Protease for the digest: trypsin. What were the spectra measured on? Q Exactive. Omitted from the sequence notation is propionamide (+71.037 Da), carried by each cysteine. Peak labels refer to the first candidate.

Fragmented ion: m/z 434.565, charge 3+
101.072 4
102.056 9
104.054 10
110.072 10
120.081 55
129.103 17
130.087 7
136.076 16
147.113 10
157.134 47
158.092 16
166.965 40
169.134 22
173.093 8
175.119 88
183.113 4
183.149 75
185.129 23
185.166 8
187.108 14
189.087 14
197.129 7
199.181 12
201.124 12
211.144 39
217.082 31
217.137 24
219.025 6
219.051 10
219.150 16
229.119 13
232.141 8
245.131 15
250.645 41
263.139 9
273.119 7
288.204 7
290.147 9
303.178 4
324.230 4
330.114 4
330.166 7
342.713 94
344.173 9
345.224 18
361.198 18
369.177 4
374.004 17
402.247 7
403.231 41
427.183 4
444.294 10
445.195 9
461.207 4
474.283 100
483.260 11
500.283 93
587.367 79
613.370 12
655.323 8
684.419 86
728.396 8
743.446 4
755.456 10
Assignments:
mz,ion
175.12,y1
290.15,y2
403.23,y3
500.28,y4
250.65,y4²⁺
613.37,y5
728.40,y6
245.13,b2
461.21,b4
158.09,y1-NH3
273.12,y2-NH3
483.26,y4-NH3
217.14,a2
324.23,internal-IPL
330.17,internal-SEI
445.20,internal-SEID
102.06,imm. E
104.05,imm. M
Ranking:
  IMSEIDIPLDR - 0.50
  IMSEIDLPLDR - 0.50